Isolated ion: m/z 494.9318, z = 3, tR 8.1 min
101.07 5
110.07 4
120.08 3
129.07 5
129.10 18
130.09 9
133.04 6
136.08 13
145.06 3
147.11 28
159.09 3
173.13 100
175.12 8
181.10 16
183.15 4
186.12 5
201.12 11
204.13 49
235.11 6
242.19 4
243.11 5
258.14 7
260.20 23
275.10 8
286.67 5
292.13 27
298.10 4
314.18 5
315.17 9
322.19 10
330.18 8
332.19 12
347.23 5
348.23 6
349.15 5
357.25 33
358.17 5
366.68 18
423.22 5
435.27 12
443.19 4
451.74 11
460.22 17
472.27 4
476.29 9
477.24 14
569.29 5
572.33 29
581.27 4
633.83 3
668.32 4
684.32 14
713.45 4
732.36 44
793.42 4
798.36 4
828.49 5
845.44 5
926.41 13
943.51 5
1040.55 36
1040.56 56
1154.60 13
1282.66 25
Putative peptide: SLGANPDDLKDPIK, 0.99
Modifications: none
Theoretical neutral mass: 1481.7726 Da
Precursor error: +0.7 ppm
Intensity explained: 44%
Cleavages seen: 11 of 13
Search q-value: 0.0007
Measured neutral mass: 1481.774 Da
Order taken from the database: S1-L2, L9-K10
Explained peaks:
- 147.11: y1
- 260.20: y2
- 357.25: y3
- 472.27: y4
- 713.45: y6
- 828.49: y7
- 943.51: y8
- 1040.56: y9
- 1154.60: y10
- 1282.66: y12
- 201.12: b2
- 258.14: b3
- 129.10: y1-H2O
- 130.09: y1-NH3
- 242.19: y2-H2O
- 569.29: y10-NH3++
- 173.13: a2
- 243.11: int. GAN
- 684.32: int. PDDLKD

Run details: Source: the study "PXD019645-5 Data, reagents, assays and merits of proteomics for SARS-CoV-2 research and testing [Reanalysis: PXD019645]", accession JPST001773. Protease used: trypsin. Spectra were acquired on Orbitrap Fusion Lumos.